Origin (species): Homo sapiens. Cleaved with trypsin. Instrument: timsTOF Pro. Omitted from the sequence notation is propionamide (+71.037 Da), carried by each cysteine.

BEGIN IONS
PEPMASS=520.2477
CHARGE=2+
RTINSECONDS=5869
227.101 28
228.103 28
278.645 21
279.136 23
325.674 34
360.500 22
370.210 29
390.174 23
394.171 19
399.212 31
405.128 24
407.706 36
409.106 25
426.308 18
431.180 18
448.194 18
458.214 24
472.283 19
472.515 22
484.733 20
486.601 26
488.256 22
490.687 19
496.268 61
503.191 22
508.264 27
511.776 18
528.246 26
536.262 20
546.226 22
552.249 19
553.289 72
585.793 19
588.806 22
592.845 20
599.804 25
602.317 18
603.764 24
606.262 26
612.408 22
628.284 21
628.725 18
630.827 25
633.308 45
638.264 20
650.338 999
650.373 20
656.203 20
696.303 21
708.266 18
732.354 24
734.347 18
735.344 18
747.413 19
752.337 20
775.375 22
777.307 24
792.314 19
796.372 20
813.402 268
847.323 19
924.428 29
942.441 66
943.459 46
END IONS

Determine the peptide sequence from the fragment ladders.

With m/z 520.2477 and charge 2+, the precursor has a neutral mass of 1038.481 Da.

y series, C-terminal residue first, counted from water plus a proton (19.018):
y? 399.212: +380.194 = unidentified residues
y? 496.268: +97.056 = P
y? 553.289: +57.021 = G
y? 650.338: +97.049 = P
y? 813.402: +163.064 = Y
y? 942.441: +129.039 = E
From the end of the y ladder to the whole peptide (MH+): 97.05 = P

Result: PEYPGP[380.194 Da], incomplete where a mass is shown.

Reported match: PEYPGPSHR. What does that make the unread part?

380.194 Da is SHR, whose residues add up to 380.192.
Whole peptide: calculated 1038.488 Da, measured 1038.481.

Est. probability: 90%
Ions assigned: 650.338 -> y6, 813.402 -> y7, 553.289 -> y5, 942.441 -> y8, 496.268 -> y4, 633.308 -> y6-NH3, 325.674 -> y6(2+), 399.212 -> y3, 924.428 -> y8-H2O, 227.101 -> b2, 536.262 -> y5-NH3, 796.372 -> y7-NH3